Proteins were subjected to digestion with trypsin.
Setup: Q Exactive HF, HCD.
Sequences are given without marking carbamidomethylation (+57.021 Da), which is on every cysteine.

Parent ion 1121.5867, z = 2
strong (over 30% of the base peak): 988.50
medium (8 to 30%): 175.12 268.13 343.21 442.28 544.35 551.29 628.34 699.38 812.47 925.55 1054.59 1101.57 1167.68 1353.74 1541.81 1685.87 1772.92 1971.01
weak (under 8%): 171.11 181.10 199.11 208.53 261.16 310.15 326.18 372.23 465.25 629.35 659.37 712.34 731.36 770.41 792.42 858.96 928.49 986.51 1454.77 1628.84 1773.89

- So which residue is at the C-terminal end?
  That is arginine (R).

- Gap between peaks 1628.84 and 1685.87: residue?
  A residue mass of 57.02, that of glycine (G), matches the observed gap of 57.03.

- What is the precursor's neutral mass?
  2241.159 Da, where the mass equals 2 times (m/z − 1.00728).

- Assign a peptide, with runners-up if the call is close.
  SALPTSGSSTGELELLAGEVPAR (near certain)

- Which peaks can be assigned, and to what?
  - y1, 175.12
- y3, 343.21
- y4, 442.28
- y6, 628.34
- y7, 699.38
- y8, 812.47
- y9, 925.55
- y10, 1054.59
- y11, 1167.68
- y13, 1353.74
- y14, 1454.77
- y15, 1541.81
- y16, 1628.84
- y17, 1685.87
- y18, 1772.92
- y20, 1971.01
- y3-NH3, 326.18
- y19-H2O(2+), 928.49
- PT-CO internal, 171.11
- PT-H2O internal, 181.10
- PT internal, 199.11

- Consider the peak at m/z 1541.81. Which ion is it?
  The peak at m/z 1541.81 is the ion y15, which here means the last 15 residues (STGELELLAGEVPAR), charge 1+.

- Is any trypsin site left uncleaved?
  No missed cleavages.